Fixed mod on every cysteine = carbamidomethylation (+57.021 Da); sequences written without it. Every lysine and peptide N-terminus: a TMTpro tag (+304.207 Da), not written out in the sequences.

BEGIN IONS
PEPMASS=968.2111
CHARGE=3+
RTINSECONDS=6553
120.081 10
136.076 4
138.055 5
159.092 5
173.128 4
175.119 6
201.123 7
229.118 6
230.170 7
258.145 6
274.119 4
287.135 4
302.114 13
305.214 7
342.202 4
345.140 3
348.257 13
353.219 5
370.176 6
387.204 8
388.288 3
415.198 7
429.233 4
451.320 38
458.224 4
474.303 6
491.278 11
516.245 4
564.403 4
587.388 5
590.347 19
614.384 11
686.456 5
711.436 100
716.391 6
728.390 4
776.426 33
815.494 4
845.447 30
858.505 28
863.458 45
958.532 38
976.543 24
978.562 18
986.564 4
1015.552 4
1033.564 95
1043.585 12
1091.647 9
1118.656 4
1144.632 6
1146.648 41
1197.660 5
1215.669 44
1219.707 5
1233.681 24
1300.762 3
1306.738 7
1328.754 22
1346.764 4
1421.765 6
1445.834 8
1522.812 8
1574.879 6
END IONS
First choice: ADVWSLGISLVELATGQFPYK (99%)
Modifications: only the fixed ones; Mass error: -0.8 ppm; Intensity explained: 83%; Backbone bonds with an ion: 19 of 20; Taxon: Rattus norvegicus; Measured neutral mass: 2901.611 Da; Order not fixed by the main ion series: A1-D2
Peak annotations:
120.081  imm. F
136.076  imm. Y
159.092  imm. W
173.128  internal SL-CO
201.123  internal SL
229.118  internal VE
258.145  internal SLG
274.119  internal WS
287.135  internal TGQ
305.214  intact tag
342.202  internal LVE
348.257  a1+
387.204  internal WSL
429.233  internal SLVE
451.320  y1+
491.278  b2+
590.347  b3+
614.384  y2+
711.436  y3+
776.426  b4+
845.447  b5-H2O+
858.505  y4+
863.458  b5+
958.532  b6-H2O+
976.543  b6+
986.564  y5+
1015.552  b7-H2O+
1033.564  b7+
1043.585  y6+
1118.656  a8+
1144.632  y7+
1146.648  b8+
1197.660  y8-H2O+
1215.669  y8+
1233.681  b9+
1328.754  y9+
1346.764  b10+
1445.834  b11+
1574.879  b12+

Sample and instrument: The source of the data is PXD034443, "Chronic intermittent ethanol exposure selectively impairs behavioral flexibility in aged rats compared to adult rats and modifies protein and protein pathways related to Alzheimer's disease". The origin of the sample is Rattus norvegicus. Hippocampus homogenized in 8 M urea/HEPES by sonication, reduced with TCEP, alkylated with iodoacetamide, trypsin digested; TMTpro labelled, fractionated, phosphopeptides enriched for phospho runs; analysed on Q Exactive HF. The sample: material: hippocampus; time: young adult (8 weeks old at start); tmt mix: ethanol gavage and water gavage rats; fraction: 5. Protease used: trypsin. The spectra were recorded on Q Exactive HF.